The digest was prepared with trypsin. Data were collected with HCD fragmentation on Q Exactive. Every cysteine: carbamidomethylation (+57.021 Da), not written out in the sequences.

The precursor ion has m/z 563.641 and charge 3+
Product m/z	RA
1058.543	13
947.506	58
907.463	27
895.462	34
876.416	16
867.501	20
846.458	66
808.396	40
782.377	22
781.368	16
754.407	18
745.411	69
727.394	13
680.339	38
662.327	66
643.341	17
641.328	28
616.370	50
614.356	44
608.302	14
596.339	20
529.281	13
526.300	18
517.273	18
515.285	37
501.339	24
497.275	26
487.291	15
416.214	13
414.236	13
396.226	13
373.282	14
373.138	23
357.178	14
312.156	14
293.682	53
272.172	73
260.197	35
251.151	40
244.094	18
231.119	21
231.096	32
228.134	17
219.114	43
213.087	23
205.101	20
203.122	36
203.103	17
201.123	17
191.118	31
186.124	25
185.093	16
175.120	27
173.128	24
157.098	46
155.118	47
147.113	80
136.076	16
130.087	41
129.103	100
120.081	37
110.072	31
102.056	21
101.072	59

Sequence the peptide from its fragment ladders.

Precursor at m/z 563.641 and 3+, hence neutral mass 1687.901 Da.

y ions read from the C-terminal end; the starting point is water plus a proton (19.018):
y1 147.113: +128.095 = K
y2 260.197: +113.084 = L/I
y3 373.282: +113.085 = L/I
y4 501.339: +128.057 = Q
y5 616.370: +115.031 = D
y6 745.411: +129.041 = E
y7 846.458: +101.047 = T
y8 947.506: +101.048 = T
Gap between the last y ion and the whole peptide (MH+): 741.40 = unidentified residues

b fragments, read from the N-terminus, starting with one proton (1.007):
b 157.098: +156.091 = a gap consistent with R, or G + V
b 414.236: +257.138 = a gap consistent with E + K, or R + T
b 515.285: +101.049 = T
b 614.356: +99.071 = V

b 614.356 plus y 947.506 differs from the neutral mass plus two protons by 128.05 = Q

These singly charged ions give only part of the sequence: [156.091][257.138]TVQTTEDQLLK. L = Leu or Ile.

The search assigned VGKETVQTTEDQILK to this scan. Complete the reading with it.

VG weighs 156.090, for the gap of 156.091.
KE weighs 257.138, for the gap of 257.138.
Total: 1687.899 Da calculated, 1687.901 Da from the precursor.

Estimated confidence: 99%
Peak labels:
a2	129.10
y1	147.11
y6	745.41
y7	846.46
Q immonium	101.07
y8	947.51
y5	616.37
b2	157.10
b6	614.36
y1-17	130.09
b5	515.29
y2	260.20
b5-18	497.28
y4	501.34
EDQ internal	373.14
E immonium	102.06
b6-18	596.34
a5	487.29
y3	373.28
DQI internal	357.18
y6-18	727.39
b4-18	396.23
y9-18^2	529.28
GKET internal	416.21
b4	414.24
y9-17	1058.54